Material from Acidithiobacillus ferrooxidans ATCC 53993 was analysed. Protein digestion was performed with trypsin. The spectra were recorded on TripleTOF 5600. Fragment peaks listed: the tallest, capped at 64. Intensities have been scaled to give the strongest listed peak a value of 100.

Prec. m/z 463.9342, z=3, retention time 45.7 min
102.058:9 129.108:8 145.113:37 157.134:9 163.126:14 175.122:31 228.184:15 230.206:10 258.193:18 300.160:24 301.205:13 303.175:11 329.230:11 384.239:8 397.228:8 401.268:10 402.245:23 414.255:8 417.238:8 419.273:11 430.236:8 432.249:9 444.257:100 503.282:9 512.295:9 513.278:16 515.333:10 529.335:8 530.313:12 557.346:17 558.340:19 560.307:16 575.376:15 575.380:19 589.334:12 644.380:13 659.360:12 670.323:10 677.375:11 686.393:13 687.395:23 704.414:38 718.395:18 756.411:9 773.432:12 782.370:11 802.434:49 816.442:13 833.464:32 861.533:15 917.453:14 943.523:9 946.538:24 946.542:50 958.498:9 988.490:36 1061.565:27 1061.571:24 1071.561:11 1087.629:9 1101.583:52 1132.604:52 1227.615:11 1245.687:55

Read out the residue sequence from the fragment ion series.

The precursor ion at m/z 463.9342 carries charge 3+, so its neutral mass is 1388.781 Da.

From a start of water plus a proton (19.018), the y ions read from the C-terminal end:
y1 175.122: +156.104 = R
y2 303.175: +128.053 = Q
y3 575.376: +272.201 = K(+144.10)
y4 704.414: +129.038 = E
y5 833.464: +129.050 = E
y6 946.542: +113.078 = L/I
y7 1061.571: +115.029 = D
y8 1132.604: +71.033 = A
Gap between the last y ion and the whole peptide (MH+): 257.18 = L/I with the terminal +144.10

With a proton (1.007) as the starting point, the b ladder from the N-terminus reads:
b1 258.193: +257.186 = L/I with the terminal +144.10
b2 329.230: +71.037 = A
b3 444.257: +115.027 = D
b4 557.346: +113.089 = L/I
b5 686.393: +129.047 = E
b7 1087.629: +401.236 = perhaps E + K(+144.10) (order unknown)
Difference between MH+ less water and the last b ion: 284.15 = perhaps Q + R (order unknown)

It matches (itraq4)-LADLEEK(itraq4)QR, which is 1388.787 Da by calculation. Caveat: nothing in these steps tells L from I.

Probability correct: 0.99
Peak labels: {"175.12": "y1", "258.19": "b1", "303.18": "y2", "329.23": "b2", "417.24": "y5^2", "444.26": "b3", "557.35": "b4", "558.34": "y3-NH3", "575.38": "y3", "686.39": "b5", "687.40": "y4-NH3", "704.41": "y4", "816.44": "y5-NH3", "833.46": "y5", "946.54": "y6", "1061.57": "y7", "1087.63": "b7", "1132.60": "y8"}